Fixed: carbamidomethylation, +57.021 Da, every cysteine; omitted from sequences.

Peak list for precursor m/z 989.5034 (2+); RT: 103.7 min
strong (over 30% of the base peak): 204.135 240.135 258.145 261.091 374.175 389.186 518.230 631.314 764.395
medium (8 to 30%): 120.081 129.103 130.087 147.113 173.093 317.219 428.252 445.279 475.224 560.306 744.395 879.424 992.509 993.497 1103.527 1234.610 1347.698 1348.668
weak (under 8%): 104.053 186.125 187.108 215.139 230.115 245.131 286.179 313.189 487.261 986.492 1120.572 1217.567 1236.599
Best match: (carb)-TLMELLNQLDGFDQLGK, 90%
Backbone bonds with an ion: 14 of 16; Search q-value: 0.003; Precursor neutral mass: 1976.992 Da; Stretches of unproven order: T1-L2, G11-F12
Peak identities: imm M (104.053); imm F (120.081); y1-H2O+ (129.103); y1-NH3+ (130.087); y1+ (147.113); y2-H2O+ (186.125); y2-NH3+ (187.108); y2+ (204.135); b2-H2O+ (240.135); internal LM (245.131); b2+ (258.145); internal ME (261.091); y3+ (317.219); internal LME (374.175); b3+ (389.186); y4-NH3+ (428.252); y4+ (445.279); internal LMEL (487.261); b4+ (518.230); y5+ (560.306); b5+ (631.314); b6+ (744.395); y7+ (764.395); y8+ (879.424); b8+ (986.492); y9+ (992.509); y10+ (1120.572); y11+ (1234.610); y12+ (1347.698)

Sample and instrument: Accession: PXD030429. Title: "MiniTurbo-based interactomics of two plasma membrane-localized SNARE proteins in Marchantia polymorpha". Taxonomy: Marchantia polymorpha. Streptavidin or Myc-Trap pulldown, on-bead trypsin digestion, stage-tip desalting; nanoLC C18 (EASY-nLC) coupled to Q Exactive (Plus), DDA Top10/Top15 HCD. Digest: trypsin. Mass spectrometer: Q Exactive. Fragmentation method: HCD.